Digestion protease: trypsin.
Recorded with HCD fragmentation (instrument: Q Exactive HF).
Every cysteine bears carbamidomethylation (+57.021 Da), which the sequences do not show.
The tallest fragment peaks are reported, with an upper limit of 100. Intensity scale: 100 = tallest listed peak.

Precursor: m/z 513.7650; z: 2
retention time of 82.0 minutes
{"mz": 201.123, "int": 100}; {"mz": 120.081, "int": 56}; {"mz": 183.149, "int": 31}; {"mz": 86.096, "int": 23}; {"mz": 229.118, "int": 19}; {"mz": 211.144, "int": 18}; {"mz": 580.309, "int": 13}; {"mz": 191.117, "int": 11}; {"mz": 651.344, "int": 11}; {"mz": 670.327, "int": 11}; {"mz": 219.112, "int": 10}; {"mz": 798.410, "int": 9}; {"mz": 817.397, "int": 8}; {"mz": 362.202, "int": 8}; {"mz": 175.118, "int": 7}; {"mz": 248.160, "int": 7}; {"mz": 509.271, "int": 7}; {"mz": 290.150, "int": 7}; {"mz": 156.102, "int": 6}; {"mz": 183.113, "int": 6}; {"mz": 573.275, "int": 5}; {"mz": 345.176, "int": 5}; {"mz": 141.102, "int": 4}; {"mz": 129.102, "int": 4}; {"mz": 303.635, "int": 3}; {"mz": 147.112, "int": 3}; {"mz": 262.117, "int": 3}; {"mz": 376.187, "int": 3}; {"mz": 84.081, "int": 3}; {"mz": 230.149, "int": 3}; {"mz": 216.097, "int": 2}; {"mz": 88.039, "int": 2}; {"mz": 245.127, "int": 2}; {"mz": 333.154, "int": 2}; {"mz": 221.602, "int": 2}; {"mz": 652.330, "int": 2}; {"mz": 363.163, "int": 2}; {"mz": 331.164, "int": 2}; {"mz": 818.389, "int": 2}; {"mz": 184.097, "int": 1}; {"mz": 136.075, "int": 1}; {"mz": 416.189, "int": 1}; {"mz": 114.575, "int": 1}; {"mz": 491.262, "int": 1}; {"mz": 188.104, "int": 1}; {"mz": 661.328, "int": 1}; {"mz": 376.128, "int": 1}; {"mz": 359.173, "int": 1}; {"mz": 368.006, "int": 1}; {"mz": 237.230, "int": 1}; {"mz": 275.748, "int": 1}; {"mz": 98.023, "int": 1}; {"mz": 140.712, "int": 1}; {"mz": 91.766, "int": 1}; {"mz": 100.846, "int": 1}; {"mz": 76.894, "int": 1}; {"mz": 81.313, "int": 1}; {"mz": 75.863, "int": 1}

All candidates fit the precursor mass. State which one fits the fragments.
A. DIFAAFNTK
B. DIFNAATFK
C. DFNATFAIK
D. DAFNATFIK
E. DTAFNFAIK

The answer is A.

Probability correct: 99%
Fragment assignments: 201.123 a2, 120.081 immonium F, 86.096 immonium L/I, 229.118 b2, 580.309 y5, 191.117 FA-CO internal, 651.344 y6, 219.112 FA internal, 798.410 y7, 362.202 y3, 248.160 y2, 509.271 y4, 290.150 FAA internal, 345.176 y3-NH3, 129.102 y1-H2O, 147.112 y1, 262.117 FN internal, 376.187 b3, 84.081 immonium K-NH3, 230.149 y2-H2O, 216.097 NT internal, 88.039 a1, 333.154 AFN internal, 363.163 FNT internal, 491.262 y4-H2O, 188.104 NT-CO internal